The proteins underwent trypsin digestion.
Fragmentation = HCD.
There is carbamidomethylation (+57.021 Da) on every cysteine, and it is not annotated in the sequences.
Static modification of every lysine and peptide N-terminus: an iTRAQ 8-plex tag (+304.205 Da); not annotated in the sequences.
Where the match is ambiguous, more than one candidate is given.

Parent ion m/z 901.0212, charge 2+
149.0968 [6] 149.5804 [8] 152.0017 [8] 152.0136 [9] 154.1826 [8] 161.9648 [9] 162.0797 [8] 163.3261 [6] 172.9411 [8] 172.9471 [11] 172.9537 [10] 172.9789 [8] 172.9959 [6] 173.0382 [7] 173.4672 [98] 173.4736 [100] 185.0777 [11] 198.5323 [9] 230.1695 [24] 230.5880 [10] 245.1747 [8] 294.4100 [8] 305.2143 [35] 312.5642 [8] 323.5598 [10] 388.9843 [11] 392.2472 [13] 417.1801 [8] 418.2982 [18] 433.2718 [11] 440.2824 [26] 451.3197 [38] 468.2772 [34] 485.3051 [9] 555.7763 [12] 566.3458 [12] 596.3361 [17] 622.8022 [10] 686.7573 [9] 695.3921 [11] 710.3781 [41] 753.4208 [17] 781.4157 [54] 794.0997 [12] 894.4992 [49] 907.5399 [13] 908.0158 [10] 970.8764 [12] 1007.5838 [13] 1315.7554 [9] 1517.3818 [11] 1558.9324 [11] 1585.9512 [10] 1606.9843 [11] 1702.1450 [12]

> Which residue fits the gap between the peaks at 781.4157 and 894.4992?
The residue mass of leucine or isoleucine (L/I) is 113.0841, which matches the gap of 113.0835.

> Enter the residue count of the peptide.
Peptide length = 10 residues.

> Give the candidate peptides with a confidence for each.
YQNAIIVEDK (99%)

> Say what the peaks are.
{"b4": 781.4157, "b5": 894.4992, "b3": 710.3781, "y1": 451.3197, "whole tag": 305.2143, "b1": 468.2772, "a1": 440.2824, "a4": 753.4208, "b2": 596.3361, "y5": 907.5399, "b6": 1007.5838, "y2": 566.3458, "y3": 695.3921, "y9-H2O": 1315.7554}

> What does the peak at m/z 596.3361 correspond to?
mz=596.3361; ion=b2; description=the first 2 residues (YQ), charge 1+

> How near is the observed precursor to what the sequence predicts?
Theoretical m/z = 901.0194, thus error = +2.0 ppm.

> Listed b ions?
b1, b2, b3, b4, b5 and b6.